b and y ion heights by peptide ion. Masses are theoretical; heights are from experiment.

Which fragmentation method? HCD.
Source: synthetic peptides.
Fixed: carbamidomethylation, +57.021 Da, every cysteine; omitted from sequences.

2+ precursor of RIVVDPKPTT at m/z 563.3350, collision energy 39
(120.066 40) y1
(221.113 90) y2
(270.192 10) b2
(318.166 370) y3
(369.261 20) b3
(446.261 30) y4
(453.282 30) b8++
(468.329 60) b4
(543.314 60) y5
(583.356 999) b5
(680.409 40) b6
(808.504 130) b7

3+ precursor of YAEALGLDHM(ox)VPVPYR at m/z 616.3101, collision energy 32
(175.119 170) y1
(235.108 629) b2
(338.182 40) y2
(364.150 240) b3
(435.187 50) b4
(435.235 470) y3
(507.763 160) y8++
(534.303 60) y4
(548.271 30) b5
(565.277 100) y9++
(621.819 50) y10++
(631.356 999) y5
(650.329 300) y11++
(706.871 240) y12++
(718.377 50) b7
(730.425 310) y6
(742.390 220) y13++
(806.911 270) y14++
(842.430 160) y15++
(877.460 160) y7
(1014.519 90) y8
(1129.546 80) y9
(1299.651 60) y11

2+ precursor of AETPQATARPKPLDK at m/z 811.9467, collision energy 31
(147.113 50) y1
(201.087 400) b2
(262.140 160) y2
(302.135 150) b3
(375.224 40) y3
(472.277 430) y4
(661.383 999) y12++
(697.424 130) y6
(711.907 360) y13++
(738.894 150) b14++
(853.525 40) y7
(924.562 100) y8
(926.469 80) b9
(1025.610 180) y9
(1096.647 230) y10
(1151.617 260) b11
(1224.706 110) y11
(1321.759 340) y12
(1422.806 50) y13
(1476.781 40) b14